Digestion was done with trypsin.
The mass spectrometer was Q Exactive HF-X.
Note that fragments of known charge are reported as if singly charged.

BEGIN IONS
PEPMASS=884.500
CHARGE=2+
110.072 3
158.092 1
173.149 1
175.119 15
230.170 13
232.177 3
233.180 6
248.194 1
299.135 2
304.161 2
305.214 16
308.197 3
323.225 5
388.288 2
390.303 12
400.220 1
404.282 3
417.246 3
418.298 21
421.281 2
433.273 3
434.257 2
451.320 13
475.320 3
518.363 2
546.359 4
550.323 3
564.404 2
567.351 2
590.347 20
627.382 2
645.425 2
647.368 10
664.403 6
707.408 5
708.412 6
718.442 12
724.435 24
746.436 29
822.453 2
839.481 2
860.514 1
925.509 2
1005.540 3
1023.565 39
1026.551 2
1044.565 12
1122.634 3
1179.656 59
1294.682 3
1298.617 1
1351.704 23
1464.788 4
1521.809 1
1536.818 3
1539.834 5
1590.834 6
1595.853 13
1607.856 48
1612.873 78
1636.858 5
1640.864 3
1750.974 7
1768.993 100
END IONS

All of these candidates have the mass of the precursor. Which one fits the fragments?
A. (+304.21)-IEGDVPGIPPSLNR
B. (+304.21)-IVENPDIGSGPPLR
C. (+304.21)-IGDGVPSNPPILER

C

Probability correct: 0.99
Peak labels: 158.092 is y1-NH3, 175.119 is y1, 299.135 is int. PSN, 304.161 is y2, 305.214 is whole tag, 308.197 is int. PPI, 390.303 is a1, 400.220 is y3-NH3, 417.246 is y3, 418.298 is b1, 421.281 is int. PPIL, 475.320 is b2, 550.323 is int. PPILE, 590.347 is b3, 627.382 is y5, 647.368 is b4, 707.408 is y6-NH3, 718.442 is a5, 724.435 is y6, 746.436 is b5, 925.509 is y8, 1005.540 is y9-NH3, 1026.551 is b8-H2O, 1044.565 is b8